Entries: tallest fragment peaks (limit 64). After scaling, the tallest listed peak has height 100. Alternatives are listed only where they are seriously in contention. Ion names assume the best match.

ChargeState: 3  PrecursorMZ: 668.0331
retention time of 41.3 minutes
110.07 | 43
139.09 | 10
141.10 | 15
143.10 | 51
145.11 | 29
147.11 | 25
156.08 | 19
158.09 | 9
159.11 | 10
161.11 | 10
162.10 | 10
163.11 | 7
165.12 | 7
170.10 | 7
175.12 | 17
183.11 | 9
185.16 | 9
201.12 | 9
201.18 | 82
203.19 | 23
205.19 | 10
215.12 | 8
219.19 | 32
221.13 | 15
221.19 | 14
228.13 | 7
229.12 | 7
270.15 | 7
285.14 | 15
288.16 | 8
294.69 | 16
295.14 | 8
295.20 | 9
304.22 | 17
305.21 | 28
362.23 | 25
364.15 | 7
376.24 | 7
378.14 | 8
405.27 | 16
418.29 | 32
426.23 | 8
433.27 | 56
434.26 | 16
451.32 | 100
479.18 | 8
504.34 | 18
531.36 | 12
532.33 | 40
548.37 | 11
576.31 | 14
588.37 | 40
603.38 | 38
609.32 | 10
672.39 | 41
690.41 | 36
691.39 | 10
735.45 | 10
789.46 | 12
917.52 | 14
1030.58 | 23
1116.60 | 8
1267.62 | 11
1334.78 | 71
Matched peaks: 451.32 = y1, 433.27 = b2, 110.07 = H immonium, 672.39 = b5-H2O, 532.33 = b3, 588.37 = y2, 603.38 = b4, 690.41 = b5, 305.21 = whole tag, 362.23 = b1, 504.34 = a3, 405.27 = a2, 294.69 = y2 2+, 789.46 = b6, 1267.62 = b10, 735.45 = y3, 479.18 = internal TFDD, 364.15 = internal TFD
First choice: [+304.2054]-GAVASVTFDDFHK[+304.2054]
ID confidence: very high, 99%
Modifications: an iTRAQ 8-plex tag on the N-terminus and an iTRAQ 8-plex tag on K13; Molecular formula: C77[13C]14H140N22[15N]2O26; Error: -0.3 ppm; Bonds covered: 9 of 12; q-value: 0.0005

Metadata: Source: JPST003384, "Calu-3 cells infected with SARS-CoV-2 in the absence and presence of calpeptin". Organism: Homo sapiens. Conditions of this sample: strain: Calu-3; material: cells. Digestion: trypsin. Run on TripleTOF 5600.